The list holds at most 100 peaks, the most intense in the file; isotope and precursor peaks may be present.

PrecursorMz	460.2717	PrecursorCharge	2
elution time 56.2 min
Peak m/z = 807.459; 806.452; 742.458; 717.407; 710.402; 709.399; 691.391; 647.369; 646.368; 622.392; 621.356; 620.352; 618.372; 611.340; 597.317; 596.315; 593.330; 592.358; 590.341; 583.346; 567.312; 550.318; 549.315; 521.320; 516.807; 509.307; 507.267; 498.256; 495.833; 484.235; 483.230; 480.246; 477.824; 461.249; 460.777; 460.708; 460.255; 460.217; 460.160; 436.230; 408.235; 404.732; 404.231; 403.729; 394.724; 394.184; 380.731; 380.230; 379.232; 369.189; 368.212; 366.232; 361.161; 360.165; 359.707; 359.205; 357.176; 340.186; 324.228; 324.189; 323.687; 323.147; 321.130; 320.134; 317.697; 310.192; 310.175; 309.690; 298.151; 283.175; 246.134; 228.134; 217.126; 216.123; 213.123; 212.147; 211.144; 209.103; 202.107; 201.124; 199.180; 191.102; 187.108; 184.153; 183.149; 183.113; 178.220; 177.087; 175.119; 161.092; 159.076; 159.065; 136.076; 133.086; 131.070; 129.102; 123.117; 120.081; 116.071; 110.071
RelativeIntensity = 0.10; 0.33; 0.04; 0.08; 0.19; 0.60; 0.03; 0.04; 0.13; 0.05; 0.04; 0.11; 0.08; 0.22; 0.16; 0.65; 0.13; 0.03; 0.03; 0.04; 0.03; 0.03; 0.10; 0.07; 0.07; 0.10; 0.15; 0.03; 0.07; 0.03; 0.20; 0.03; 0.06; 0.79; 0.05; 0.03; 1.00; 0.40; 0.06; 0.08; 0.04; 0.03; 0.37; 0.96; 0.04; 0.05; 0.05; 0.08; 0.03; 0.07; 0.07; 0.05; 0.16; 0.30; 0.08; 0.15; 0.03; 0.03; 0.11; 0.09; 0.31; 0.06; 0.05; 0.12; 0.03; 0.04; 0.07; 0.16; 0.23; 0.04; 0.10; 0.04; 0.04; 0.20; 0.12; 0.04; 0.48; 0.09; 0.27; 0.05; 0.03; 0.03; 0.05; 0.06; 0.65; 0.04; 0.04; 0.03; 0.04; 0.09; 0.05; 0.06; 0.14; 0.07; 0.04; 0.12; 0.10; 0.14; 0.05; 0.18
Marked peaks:
110.071: imm(H)
161.092: y2
183.149: a2
184.153: a2 iso1
209.103: int AH
211.144: b2
212.147: b2 iso1
228.134: int LN
298.151: y3
323.147: int NAH
324.228: b3
369.189: y4
380.230: b7^2
380.731: b7^2 iso1
394.184: int NAHA
403.729: y8^2
404.231: y8^2 iso1
404.732: y8^2 iso2
436.230: int LNAH
483.230: y5
484.235: y5 iso1
509.307: int PLLNA
596.315: y6
597.317: y6 iso1
622.392: b6
646.368: int PLLNAH
647.369: int PLLNAH iso1
709.399: y7
710.402: y7 iso1
806.452: y8
807.459: y8 iso1
Suggested sequence: LPLLNAHAA [almost certain, 99%]
Theoretical neutral mass: 918.5287 Da; Matched intensity: 46%; Protein: SPATS2-like protein (SPATS2L, Q9NUQ6); Location: 371-379; Protein's organism: Homo sapiens; Precursor neutral mass: 918.529 Da

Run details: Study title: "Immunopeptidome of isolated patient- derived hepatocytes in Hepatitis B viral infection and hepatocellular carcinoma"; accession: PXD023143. Material from Homo sapiens was analysed. Experimental condition: extract: HLA-I bound peptides (immunoprecipitation). The workflow contained no protease digestion step. The spectra come from Orbitrap Fusion Lumos, and fragmentation was by HCD.